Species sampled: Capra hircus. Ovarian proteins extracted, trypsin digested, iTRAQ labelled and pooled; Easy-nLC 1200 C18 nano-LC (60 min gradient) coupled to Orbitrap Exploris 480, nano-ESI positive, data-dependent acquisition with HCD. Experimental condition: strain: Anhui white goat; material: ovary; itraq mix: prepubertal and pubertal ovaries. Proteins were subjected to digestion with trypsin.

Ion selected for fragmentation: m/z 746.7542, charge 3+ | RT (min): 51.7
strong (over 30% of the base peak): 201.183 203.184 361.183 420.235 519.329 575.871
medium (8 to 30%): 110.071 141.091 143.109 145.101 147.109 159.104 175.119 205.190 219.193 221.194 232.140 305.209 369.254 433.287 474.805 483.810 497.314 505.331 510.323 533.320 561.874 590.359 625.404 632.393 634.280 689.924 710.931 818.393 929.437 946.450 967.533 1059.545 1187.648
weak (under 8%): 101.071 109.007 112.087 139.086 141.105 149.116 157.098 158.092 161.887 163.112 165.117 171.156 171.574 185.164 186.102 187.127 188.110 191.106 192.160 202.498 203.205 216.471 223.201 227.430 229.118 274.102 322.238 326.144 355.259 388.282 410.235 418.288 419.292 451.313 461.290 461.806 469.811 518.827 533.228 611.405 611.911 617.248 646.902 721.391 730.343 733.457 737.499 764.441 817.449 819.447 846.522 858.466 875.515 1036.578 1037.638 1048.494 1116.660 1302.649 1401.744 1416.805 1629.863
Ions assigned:
y1 +R: 175.119
y2 +G: 232.140
y3 +E: 361.183
y5 +GD: 533.228
y6 +T: 634.280
y8 +AL: 818.393
y9 +Q: 946.450
y10 +L: 1059.545
b1 +[iTRAQ8plex]-D: 420.235
b2 +L: 533.320
b3 +V: 632.393
b5++ +DK[iTRAQ8plex]: 590.359
b6++ +L: 646.902
b7++ +Q: 710.931
y1-NH3: 158.092
y6-NH3: 617.248
y7-NH3: 730.343
y9-NH3: 929.437
a2: 505.331
internal TGD: 274.102
imm(Q): 101.071
imm(R-NH3): 112.087
cleaved tag: 305.209
Candidate: [iTRAQ8plex]-DLVDK[iTRAQ8plex]LQALTGDEGR 99%
Chemical formula: C82[13C]14H164N26[15N]2O32
Monoisotopic mass: 2237.2477 Da
Error: -3.1 ppm
Share of listed intensity explained: 31%
Backbone bonds with an ion: 11 of 14
Precursor neutral mass: 2237.241 Da